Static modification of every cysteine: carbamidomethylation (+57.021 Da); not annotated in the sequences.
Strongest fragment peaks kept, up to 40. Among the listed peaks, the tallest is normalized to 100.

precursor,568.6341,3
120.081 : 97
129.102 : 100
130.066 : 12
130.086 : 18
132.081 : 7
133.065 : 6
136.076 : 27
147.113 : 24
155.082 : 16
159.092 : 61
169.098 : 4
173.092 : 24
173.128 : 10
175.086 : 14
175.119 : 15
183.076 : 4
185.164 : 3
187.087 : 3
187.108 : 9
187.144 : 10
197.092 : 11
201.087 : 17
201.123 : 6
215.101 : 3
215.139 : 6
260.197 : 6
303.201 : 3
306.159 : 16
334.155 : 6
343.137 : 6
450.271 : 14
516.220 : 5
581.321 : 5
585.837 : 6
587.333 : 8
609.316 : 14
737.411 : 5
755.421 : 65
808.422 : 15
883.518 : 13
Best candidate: EAFWSSIKPAHFGVK
Conf.: secure
Modifications: none | Formula: C82H118N20O20 | Matched intensity: 74% | Observed mass: 1702.880 Da | Stretches of unproven order: E1-A2, F3-W4, S5-I7, P9-A10, G13-V14
Annotated peaks: 129.10 [y1-H2O], 120.08 [imm. F], 755.42 [y7], 159.09 [imm. W], 173.09 [a2], 147.11 [y1], 130.09 [y1-NH3], 201.09 [b2], 306.16 [int PAH], 609.32 [int PAHFGV], 450.27 [y4], 883.52 [y8], 173.13 [int SI-CO], 587.33 [y5], 585.84 [y11++], 201.12 [int SI], 334.16 [int FW], 516.22 [b4-H2O], 183.08 [b2-H2O], 169.10 [int PA], 303.20 [y3]

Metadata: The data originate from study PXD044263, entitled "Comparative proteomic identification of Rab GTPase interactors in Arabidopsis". Taxon: Arabidopsis thaliana. Experimental condition: strain: Col-0; material: roots; treatment: naphthyl acetic acid; dose: 5 µM; time: 3 days after treatment (17 days growth); medium: 0.3x Murashige and Skoog, 1% sucrose, liquid; extract: anti-GFP co-immunoprecipitation of crosslinked microsomes. The enzyme used for digestion was trypsin. What were the spectra measured on? Q Exactive.